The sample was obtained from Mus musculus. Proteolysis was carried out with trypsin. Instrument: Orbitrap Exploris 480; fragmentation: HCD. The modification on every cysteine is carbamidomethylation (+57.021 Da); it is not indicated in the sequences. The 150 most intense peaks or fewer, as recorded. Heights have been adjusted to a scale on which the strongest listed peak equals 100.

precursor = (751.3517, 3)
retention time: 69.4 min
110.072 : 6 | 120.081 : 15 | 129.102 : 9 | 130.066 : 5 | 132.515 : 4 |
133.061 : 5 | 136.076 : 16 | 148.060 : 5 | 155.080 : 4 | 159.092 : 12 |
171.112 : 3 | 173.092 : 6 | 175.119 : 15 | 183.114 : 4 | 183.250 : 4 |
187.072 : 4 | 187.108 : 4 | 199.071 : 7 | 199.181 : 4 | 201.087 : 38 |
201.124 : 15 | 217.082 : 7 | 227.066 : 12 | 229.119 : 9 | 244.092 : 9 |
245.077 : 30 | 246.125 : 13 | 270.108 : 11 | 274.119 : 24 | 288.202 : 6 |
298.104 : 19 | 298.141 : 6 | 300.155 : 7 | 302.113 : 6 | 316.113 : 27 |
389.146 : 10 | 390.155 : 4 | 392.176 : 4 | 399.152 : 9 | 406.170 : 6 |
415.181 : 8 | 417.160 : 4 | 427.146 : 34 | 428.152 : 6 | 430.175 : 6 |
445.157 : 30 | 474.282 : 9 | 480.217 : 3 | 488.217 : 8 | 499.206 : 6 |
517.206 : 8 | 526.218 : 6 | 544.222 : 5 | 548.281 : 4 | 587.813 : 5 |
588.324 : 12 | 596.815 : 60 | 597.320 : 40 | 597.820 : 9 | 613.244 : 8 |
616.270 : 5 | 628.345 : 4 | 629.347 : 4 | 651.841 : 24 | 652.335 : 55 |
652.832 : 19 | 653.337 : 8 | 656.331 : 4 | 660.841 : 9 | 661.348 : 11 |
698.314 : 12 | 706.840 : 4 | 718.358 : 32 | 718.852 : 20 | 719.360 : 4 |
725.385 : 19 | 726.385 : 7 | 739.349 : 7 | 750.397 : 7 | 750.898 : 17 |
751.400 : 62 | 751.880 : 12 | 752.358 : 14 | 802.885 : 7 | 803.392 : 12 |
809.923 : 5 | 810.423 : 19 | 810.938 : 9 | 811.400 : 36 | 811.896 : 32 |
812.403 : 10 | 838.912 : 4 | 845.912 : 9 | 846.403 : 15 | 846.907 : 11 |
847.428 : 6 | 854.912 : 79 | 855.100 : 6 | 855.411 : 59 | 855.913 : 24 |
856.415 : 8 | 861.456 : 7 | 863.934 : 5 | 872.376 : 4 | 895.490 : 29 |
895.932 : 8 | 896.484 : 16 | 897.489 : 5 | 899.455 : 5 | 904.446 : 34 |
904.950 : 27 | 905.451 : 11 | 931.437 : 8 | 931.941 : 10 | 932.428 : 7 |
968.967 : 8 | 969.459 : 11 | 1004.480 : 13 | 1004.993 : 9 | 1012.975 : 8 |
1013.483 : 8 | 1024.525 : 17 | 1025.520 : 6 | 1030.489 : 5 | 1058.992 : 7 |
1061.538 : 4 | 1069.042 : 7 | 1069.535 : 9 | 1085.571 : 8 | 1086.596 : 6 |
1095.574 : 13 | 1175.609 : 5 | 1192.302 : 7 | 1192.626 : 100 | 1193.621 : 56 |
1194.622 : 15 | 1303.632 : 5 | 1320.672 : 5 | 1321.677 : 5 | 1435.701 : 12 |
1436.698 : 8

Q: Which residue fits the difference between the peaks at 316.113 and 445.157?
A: For a gap of 129.044, the match is glutamate (E), with residue mass 129.043.

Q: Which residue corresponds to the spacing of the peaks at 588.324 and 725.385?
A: The distance between the peaks is 137.061, which fits the residue mass of histidine (H), 137.059.

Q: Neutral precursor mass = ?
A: Subtract 1.00728 from the m/z and multiply the result by 3: 2251.033 Da.

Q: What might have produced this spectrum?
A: EN[Deamidated]AEVSWDQPAEGLHNWIR
Confidence: 98%

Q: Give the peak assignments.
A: immonium H at 110.072; immonium W at 159.092; int(GL) at 171.112; int(AE-28) at 173.092; y1 at 175.119; int(N[Deamidated]A) at 187.072; int(VS) at 187.108; int(AE) at 201.087; int(EV-28) at 201.124; a2 at 217.082; b2-18 at 227.066; int(EV) at 229.119; int(DQ) at 244.092; b2 at 245.077; int(SW-28) at 246.125; int(SW) at 274.119; y2 at 288.202; b3-18 at 298.104; int(PAE) at 298.141; int(AEV) at 300.155; int(WD) at 302.113; b3 at 316.113; int(SWD) at 389.146; int(N[Deamidated]AEV) at 415.181; a4 at 417.160; b4-18 at 427.146; b4-18 isotope at 428.152; int(WDQ) at 430.175; b4 at 445.157; y3 at 474.282; int(SWDQ) at 517.206; b5-18 at 526.218; b5 at 544.222; y9^2 at 548.281; y10-18^2 at 587.813; y4 at 588.324; y10^2 at 596.815; y10^2 isotope at 597.320; y10^2 2nd isotope at 597.820; b6-18 at 613.244; y11-18^2 at 651.841; y11-17^2 at 652.335; y11-17^2 isotope at 652.832; y11-17^2 2nd isotope at 653.337; y11^2 at 660.841; y11^2 isotope at 661.348; y12^2 at 718.358; y5 at 725.385; y5 isotope at 726.385; y13-17^2 at 802.885; y13-17^2 isotope at 803.392; y13^2 at 811.400; y13^2 isotope at 811.896; y13^2 2nd isotope at 812.403; y14-18^2 at 845.912; y14-17^2 at 846.403; y14-17^2 isotope at 846.907; y14^2 at 854.912; y14^2 isotope at 855.411; y14^2 2nd isotope at 855.913; y14^2 3rd isotope at 856.415; y7 at 895.490; y15-17^2 at 895.932; y15^2 at 904.446; y15^2 isotope at 904.950; y15^2 2nd isotope at 905.451; y16^2 at 968.967; y17^2 at 1004.480; y8 at 1024.525; y8 isotope at 1025.520; y9 at 1095.574; y10-17 at 1175.609; y10 at 1192.626; y10 isotope at 1193.621; y10 2nd isotope at 1194.622; y11 at 1320.672; y11 isotope at 1321.677; y12 at 1435.701; y12 isotope at 1436.698

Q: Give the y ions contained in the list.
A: y1, y2, y3, y4, y5, y7, y8, y9, y10, y11, y12, y13, y14, y15, y16 and y17.

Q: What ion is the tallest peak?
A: It is y10 at m/z 1192.626: the last 10 residues (PAEGLHNWIR), charge 1+.